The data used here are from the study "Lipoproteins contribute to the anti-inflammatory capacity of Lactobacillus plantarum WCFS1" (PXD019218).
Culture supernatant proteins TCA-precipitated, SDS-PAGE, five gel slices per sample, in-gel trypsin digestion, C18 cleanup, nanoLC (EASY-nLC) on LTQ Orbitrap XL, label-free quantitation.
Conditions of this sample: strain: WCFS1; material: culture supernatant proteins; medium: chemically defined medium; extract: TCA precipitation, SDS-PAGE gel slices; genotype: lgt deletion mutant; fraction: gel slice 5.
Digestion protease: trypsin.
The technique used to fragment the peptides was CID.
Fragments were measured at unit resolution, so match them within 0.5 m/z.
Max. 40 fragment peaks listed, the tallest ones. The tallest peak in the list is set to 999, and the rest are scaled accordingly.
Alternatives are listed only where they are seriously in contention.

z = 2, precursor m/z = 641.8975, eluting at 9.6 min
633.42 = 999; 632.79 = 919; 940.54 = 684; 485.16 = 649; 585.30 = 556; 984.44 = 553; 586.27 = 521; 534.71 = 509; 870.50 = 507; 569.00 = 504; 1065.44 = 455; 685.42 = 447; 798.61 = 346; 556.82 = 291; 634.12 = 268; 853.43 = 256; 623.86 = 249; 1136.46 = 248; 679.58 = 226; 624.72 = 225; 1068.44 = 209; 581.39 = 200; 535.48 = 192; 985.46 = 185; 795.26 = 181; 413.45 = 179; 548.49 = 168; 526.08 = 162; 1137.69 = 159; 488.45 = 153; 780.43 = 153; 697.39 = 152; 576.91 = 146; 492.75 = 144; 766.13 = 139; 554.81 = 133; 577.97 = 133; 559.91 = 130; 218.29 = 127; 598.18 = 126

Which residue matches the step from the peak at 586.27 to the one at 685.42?
Difference 99.15, in line with valine (V) (residue mass 99.07).

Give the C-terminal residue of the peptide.
Lysine, symbol K.

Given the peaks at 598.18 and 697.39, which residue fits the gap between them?
The match is valine (V): gap 99.21, residue mass 99.07.

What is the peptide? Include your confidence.
1. LGKNGKVTPGIAK [0.99]

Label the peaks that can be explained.
218.29 = y2 | 485.16 = y5 | 492.75 = y10^2 | 556.82 = y11^2 | 569.00 = b12^2 | 581.39 = b6-17 | 585.30 = y12^2 | 586.27 = y6 | 598.18 = b6 | 632.79 = prec-18^2 | 685.42 = y7 | 697.39 = b7 | 780.43 = b8-18 | 798.61 = b8 | 853.43 = y9-17 | 870.50 = y9 | 984.44 = y10 | 985.46 = y10 13C | 1065.44 = b11 | 1136.46 = b12

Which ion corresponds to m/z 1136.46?
The annotation at m/z 1136.46 is b12, which stands for the first 12 residues (LGKNGKVTPGIA), charge 1+.

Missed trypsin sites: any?
The peptide has 2, after K3 and K6.

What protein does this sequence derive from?
Oligopeptide ABC transporter, substrate binding protein (oppA, F9UN51), residues 71 to 83.